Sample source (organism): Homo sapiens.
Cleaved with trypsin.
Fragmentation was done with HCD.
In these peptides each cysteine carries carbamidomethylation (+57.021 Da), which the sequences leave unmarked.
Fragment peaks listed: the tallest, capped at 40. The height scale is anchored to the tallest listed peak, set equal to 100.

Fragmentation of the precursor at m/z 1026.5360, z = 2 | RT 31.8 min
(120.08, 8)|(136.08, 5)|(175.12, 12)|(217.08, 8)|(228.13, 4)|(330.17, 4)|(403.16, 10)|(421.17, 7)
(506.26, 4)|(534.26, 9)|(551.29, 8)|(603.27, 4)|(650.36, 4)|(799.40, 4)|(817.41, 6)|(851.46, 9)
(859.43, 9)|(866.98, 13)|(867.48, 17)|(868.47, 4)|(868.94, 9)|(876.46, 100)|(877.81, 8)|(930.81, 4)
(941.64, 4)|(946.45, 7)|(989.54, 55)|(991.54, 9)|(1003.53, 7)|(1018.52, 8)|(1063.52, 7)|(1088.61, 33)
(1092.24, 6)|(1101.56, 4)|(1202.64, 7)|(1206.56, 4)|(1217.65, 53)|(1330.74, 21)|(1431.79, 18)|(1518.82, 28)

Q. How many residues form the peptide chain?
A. The peptide has 18 residues.

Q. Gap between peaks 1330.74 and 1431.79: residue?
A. Gap of 101.05 observed, consistent with residue mass 101.05 for threonine (T).

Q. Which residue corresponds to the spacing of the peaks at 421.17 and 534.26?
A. A residue mass of 113.08, that of leucine or isoleucine (L/I), matches the observed gap of 113.09.

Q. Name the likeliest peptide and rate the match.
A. GFSELSTLEVLPQ[Deamidated]VYNVR [secure, 99%]

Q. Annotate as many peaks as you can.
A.
876.46 → y7
989.54 → y8
1217.65 → y10
1088.61 → y9
1518.82 → y13
1330.74 → y11
1431.79 → y12
175.12 → y1
403.16 → b4-H2O
534.26 → b5
859.43 → y7-NH3
120.08 → F immonium
217.08 → SE internal
551.29 → y4
946.45 → b9-H2O
1063.52 → b10
421.17 → b4
817.41 → b8-H2O
136.08 → Y immonium
650.36 → y5
506.26 → a5
603.27 → b6-H2O
330.17 → SEL internal

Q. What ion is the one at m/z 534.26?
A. The ion at m/z 534.26 is b5, corresponding to the first 5 residues (GFSEL), charge 1+.

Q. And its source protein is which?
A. tRNA (adenine(58)-N(1))-methyltransferase catalytic subunit TRMT61A (TRMT61A, Q96FX7), residues 224 to 241.

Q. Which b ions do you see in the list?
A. b4, b5 and b10.

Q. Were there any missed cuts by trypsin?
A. It has none.